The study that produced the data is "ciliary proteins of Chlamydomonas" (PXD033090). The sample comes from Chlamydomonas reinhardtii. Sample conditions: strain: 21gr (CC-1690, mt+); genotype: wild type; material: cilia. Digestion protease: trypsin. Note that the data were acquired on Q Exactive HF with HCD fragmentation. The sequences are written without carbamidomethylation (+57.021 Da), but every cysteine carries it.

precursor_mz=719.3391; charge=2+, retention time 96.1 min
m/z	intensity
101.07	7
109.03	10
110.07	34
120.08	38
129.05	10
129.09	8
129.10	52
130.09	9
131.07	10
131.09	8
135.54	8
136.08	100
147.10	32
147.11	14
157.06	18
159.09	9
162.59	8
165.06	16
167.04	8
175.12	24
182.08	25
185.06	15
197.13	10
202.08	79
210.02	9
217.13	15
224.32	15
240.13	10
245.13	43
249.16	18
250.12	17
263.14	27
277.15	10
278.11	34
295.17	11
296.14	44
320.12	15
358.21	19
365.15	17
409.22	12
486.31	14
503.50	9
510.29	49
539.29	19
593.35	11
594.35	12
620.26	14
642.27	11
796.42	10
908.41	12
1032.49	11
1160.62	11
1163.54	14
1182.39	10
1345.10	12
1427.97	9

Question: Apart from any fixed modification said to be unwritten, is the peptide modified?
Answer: No reportable modification.

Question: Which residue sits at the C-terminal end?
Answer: The residue is tyrosine (Y).

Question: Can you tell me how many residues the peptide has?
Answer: Residues: 11.

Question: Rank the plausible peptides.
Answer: SNYNYEKPFLY
Chance of being right: 0.99

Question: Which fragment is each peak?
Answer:
* 120.08 = imm. F
* 136.08 = imm. Y
* 182.08 = y1
* 185.06 = b2-NH3
* 202.08 = b2
* 277.15 = y2-H2O
* 295.17 = y2
* 358.21 = internal PFL
* 365.15 = b3
* 486.31 = internal KPFL
* 539.29 = y4
* 796.42 = y6

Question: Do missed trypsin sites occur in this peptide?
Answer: None.